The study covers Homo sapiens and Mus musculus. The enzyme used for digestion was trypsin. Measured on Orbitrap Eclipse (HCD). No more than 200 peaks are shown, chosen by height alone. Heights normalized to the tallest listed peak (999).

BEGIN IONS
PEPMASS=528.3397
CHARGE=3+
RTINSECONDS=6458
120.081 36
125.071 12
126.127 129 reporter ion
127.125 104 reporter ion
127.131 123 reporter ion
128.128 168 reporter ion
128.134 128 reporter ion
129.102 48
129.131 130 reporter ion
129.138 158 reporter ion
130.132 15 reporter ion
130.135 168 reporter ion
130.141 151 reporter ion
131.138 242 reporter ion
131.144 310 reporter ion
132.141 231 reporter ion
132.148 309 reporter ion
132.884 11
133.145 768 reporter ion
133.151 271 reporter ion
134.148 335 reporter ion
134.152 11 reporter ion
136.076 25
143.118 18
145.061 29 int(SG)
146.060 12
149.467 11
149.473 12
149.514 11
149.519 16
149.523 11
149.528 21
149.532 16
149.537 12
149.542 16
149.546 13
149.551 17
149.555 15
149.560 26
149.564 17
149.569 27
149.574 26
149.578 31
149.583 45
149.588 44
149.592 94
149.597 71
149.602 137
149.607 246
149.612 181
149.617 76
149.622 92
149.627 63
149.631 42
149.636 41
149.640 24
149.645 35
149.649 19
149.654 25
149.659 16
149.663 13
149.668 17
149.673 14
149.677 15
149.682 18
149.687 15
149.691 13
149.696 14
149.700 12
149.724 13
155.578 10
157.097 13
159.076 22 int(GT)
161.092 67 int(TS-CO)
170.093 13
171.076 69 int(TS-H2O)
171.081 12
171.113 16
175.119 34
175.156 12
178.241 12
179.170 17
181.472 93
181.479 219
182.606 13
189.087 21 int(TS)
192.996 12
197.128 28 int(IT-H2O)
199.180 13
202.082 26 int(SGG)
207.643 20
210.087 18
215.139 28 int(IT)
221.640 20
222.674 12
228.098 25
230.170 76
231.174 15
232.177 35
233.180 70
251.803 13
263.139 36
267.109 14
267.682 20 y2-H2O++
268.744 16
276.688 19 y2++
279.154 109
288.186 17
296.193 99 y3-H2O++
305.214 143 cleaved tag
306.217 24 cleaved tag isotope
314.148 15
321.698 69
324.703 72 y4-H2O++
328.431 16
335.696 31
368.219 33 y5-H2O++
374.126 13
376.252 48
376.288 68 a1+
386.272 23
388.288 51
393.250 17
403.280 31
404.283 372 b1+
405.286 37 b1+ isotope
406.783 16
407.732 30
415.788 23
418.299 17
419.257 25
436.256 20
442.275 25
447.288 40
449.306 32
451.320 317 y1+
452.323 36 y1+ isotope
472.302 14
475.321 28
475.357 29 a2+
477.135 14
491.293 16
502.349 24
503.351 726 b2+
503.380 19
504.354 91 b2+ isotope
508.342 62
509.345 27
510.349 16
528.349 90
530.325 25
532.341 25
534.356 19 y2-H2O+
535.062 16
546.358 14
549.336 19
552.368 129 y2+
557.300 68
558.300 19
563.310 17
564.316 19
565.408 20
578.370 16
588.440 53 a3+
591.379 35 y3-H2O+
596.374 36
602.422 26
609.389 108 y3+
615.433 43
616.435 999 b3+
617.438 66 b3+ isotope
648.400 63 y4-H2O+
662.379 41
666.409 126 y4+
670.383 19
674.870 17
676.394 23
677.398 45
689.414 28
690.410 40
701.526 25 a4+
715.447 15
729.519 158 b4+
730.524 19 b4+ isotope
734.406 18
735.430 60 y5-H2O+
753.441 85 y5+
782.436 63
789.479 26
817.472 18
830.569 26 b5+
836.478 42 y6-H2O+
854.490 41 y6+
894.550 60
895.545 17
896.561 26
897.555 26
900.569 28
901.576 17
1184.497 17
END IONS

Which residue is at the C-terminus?
K = lysine.

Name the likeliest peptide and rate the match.
[+304.2071]-VVLITSGGTK[+304.2071] (prob. 99%)

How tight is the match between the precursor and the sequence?
From the calculated m/z, 528.3390, an error of +1.4 ppm follows.

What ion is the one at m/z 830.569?
The ion b5+ accounts for m/z 830.569: the first 5 residues (VVLIT), charge 1+.